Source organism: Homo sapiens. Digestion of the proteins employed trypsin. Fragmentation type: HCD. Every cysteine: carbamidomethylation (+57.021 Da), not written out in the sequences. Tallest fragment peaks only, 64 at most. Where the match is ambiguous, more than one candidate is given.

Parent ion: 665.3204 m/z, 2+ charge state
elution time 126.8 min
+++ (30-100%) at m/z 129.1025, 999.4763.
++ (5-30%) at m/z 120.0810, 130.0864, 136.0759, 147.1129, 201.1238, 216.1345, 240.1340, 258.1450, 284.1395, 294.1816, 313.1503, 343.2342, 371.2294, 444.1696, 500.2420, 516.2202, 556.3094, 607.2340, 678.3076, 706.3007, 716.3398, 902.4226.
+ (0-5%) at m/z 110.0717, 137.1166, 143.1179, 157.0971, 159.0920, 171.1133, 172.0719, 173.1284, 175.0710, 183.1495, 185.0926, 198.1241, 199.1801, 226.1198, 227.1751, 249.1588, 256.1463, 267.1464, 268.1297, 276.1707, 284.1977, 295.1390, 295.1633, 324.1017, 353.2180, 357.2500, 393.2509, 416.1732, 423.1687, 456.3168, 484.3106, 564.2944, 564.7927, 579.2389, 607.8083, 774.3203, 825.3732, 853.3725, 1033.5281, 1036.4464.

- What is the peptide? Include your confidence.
  DSKPWCYVFK
How sure: 0.99

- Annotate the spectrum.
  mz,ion
120.0810,F immonium
129.1025,y1-H2O
130.0864,y1-NH3
136.0759,Y immonium
147.1129,y1
159.0920,W immonium
175.0710,a2
276.1707,y2-H2O
294.1816,y2
313.1503,b3-H2O
393.2509,y3
423.1687,internal CYV
444.1696,internal PWC
500.2420,y7(2+)
556.3094,y4
564.2944,y8(2+)
564.7927,y8(2+)+i
607.2340,internal PWCY
607.8083,y9(2+)
706.3007,internal PWCYV
716.3398,y5
774.3203,b6
853.3725,internal PWCYVF
902.4226,y6
999.4763,y7
1036.4464,b8

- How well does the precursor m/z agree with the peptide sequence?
  Since the calculated m/z is 665.3184, the error works out to +2.9 ppm.

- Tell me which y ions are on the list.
  y1, y2, y3, y4, y5, y6, y7, y8 and y9.